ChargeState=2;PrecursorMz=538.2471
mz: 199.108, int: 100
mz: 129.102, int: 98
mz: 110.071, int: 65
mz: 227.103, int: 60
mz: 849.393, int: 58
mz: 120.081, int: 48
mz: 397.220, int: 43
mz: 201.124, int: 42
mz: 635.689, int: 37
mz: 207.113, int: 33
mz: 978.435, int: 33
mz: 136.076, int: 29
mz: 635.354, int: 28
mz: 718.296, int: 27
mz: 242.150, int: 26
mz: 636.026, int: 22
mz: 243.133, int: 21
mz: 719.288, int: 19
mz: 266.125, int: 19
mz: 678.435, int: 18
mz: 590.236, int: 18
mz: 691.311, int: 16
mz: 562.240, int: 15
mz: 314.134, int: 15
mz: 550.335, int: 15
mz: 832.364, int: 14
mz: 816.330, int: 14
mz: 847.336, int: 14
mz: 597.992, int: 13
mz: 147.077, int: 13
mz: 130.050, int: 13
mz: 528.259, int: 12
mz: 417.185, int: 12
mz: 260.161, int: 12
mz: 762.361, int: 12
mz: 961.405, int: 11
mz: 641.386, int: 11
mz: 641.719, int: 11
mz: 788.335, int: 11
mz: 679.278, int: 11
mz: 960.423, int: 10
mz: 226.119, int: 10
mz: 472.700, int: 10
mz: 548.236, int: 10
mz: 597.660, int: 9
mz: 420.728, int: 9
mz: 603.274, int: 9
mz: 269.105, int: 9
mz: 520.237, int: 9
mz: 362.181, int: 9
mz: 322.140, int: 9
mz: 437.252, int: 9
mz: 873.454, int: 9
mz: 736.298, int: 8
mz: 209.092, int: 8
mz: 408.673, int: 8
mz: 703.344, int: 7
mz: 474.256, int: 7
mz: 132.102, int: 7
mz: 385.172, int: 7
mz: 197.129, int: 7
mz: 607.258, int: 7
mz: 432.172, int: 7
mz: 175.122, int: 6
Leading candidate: PESAYMHQL
Assignment confidence: very high
Modifications: none
Theoretical neutral mass: 1074.4804 Da
Share of listed intensity explained: 51%
Cleavages seen: 8 of 8
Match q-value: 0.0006
Protein's organism: Homo sapiens
Measured neutral mass: 1074.480 Da
Residues the ladder does not order: none
Fragment assignments:
| m/z | ion |
|---|---|
| 110.07 | immonium H |
| 132.10 | y1 |
| 136.08 | immonium Y |
| 199.11 | a2 |
| 209.09 | b2-H2O |
| 227.10 | b2 |
| 242.15 | y2-H2O |
| 243.13 | y2-NH3 |
| 260.16 | y2 |
| 266.13 | HQ internal |
| 269.11 | MH internal |
| 314.13 | b3 |
| 322.14 | SAY internal |
| 385.17 | b4 |
| 397.22 | y3 |
| 408.67 | b7 2+ |
| 432.17 | YMH internal |
| 472.70 | b8 2+ |
| 520.24 | a5 |
| 528.26 | y4 |
| 548.24 | b5 |
| 679.28 | b6 |
| 762.36 | y6 |
| 788.34 | a7 |
| 816.33 | b7 |
| 832.36 | y7-NH3 |
| 849.39 | y7 |
| 960.42 | y8-H2O |
| 961.41 | y8-NH3 |
| 978.44 | y8 |

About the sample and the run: The study covers Escherichia coli and Homo sapiens. Sample conditions: strain: A549; material: cells. Protease: none. Measured on Orbitrap Exploris 480 (HCD).